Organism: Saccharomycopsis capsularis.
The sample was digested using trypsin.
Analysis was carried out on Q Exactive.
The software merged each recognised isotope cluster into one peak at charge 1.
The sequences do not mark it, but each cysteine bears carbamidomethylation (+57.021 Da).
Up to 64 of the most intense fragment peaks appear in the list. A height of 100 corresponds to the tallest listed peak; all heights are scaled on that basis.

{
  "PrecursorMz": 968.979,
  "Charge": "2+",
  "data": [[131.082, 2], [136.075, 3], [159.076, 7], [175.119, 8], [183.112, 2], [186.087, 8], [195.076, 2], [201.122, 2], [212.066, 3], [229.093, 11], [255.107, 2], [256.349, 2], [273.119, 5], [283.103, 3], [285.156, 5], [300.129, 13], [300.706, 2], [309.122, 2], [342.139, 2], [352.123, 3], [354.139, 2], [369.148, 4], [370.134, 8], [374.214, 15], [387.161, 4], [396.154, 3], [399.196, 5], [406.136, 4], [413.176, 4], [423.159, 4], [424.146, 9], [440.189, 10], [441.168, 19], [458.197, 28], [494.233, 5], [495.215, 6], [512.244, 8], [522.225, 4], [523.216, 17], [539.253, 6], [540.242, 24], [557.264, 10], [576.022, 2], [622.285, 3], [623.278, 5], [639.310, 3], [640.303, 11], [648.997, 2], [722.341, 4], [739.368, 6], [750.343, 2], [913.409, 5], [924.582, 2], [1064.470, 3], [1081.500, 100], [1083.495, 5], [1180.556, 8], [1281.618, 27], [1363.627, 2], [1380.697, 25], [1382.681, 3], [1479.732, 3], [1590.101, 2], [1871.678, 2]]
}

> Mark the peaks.
175.119: y1
374.214: y3
750.343: y6
913.409: y7
1081.500: y9
1180.556: y10
1281.618: y11
1380.697: y12
1479.732: y13
159.076: b2
273.119: b3
387.161: b4
458.197: b5
557.264: b6
1064.470: y9-NH3
255.107: b3-H2O
369.148: b4-H2O
370.134: b4-NH3
440.189: b5-H2O
441.168: b5-NH3
539.253: b6-H2O
540.242: b6-NH3
639.310: b7-NH3
739.368: b8-H2O
131.082: a2
183.112: int VT-H2O
186.087: int AN
201.122: int VT
229.093: int NN
285.156: int NAV
300.129: int ANN
399.196: int NNAV
136.075: Y immonium

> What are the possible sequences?
SANNAVVTVPAYFNDAQR
Confidence: firm